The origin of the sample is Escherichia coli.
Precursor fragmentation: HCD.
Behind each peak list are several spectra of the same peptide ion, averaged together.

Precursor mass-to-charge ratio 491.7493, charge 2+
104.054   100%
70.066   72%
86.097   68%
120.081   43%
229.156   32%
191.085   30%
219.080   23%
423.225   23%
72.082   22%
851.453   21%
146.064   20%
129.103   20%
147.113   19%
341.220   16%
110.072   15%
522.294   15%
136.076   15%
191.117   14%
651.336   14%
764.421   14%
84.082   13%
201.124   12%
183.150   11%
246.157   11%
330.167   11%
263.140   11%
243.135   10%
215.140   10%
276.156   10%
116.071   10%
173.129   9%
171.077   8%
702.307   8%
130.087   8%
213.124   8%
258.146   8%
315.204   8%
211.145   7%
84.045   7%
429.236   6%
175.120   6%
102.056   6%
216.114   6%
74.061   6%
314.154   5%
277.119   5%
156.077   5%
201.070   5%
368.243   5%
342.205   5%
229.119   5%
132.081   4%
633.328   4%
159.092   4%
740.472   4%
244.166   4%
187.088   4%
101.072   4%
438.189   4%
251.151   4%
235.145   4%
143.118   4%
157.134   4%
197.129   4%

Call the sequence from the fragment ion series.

The neutral mass of the precursor (m/z 491.7493, 2+) is 981.484 Da.

y series, reading in from the C-terminus, initial value water plus a proton (19.018):
y1 147.113: +128.095 = K
y2 276.156: +129.043 = E
y3 423.225: +147.069 = F
y4 522.294: +99.069 = V
y5 651.336: +129.042 = E
y6 764.421: +113.085 = L/I
y7 851.453: +87.032 = S
Last y -> MH+ (whole peptide): 131.04 = M

The peptide that matches is MSLEVFEK, with a calculated mass of 981.484 Da. These steps cannot tell L from I.

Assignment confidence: confident, 99%
Explained peaks:
- y1 +K, 147.113
- y2 +E, 276.156
- y3 +F, 423.225
- y4 +V, 522.294
- y5 +E, 651.336
- y6 +L, 764.421
- y7 +S, 851.453
- b2 +MS, 219.080
- y1-18, 129.103
- y1-17, 130.087
- y2-18, 258.146
- y5-18, 633.328
- b2-18, 201.070
- b3-18, 314.154
- a2, 191.085
- internal SL-28, 173.129
- internal SL, 201.124
- internal LE-28, 215.140
- internal EV, 229.119
- internal LE, 243.135
- internal FE, 277.119
- internal SLE, 330.167
- internal LEV, 342.205
- internal SLEV, 429.236
- immonium V, 72.082
- immonium E-18, 84.045
- immonium K-17, 84.082
- immonium L/I, 86.097
- immonium E, 102.056
- immonium M, 104.054
- immonium F, 120.081